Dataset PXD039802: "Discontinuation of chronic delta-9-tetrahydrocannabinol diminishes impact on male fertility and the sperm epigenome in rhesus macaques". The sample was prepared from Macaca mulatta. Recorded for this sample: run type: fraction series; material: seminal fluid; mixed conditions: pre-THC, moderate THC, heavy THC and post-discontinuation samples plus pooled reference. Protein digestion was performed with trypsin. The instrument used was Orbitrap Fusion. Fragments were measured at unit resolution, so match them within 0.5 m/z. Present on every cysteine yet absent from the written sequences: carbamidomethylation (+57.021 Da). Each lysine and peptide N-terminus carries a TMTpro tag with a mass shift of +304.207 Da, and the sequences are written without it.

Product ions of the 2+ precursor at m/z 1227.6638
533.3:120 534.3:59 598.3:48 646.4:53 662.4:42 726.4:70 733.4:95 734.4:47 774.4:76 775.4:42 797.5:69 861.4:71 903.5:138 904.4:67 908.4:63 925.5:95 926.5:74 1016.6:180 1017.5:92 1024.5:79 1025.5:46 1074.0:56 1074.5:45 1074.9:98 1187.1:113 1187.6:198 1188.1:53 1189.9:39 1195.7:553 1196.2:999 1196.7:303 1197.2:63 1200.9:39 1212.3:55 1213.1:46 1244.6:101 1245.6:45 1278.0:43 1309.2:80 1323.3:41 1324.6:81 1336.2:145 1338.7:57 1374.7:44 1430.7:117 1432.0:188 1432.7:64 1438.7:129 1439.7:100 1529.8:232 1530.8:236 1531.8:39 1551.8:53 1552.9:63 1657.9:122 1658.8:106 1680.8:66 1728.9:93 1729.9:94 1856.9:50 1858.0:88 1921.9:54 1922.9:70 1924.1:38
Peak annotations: 533.3 b2, 598.3 y2, 646.4 b3, 726.4 y3, 774.4 b4, 775.4 b4 M+1, 797.5 y4, 903.5 b5, 904.4 b5 M+1, 908.4 y5-NH3, 925.5 y5, 1016.6 b6, 1017.5 b6 M+1, 1024.5 y6, 1025.5 y6 M+1, 1244.6 b8, 1245.6 b8 M+1, 1324.6 y8, 1430.7 b9, 1438.7 y9, 1439.7 y9 M+1, 1529.8 b10, 1530.8 b10 M+1, 1551.8 y10, 1552.9 y10 M+1, 1657.9 b11, 1658.8 b11 M+1, 1680.8 y11, 1728.9 b12, 1729.9 b12 M+1, 1856.9 b13, 1921.9 y13, 1922.9 y13 M+1
Hits:
  LDLQEINNWVQAQM(ox)K (prob. 0.99)
Theoretical neutral mass: 2453.3234 Da; Mass error: -4.2 ppm; Backbone bonds with an ion: 12 of 14; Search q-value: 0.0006; Order taken from the database: L1-D2, M14-K15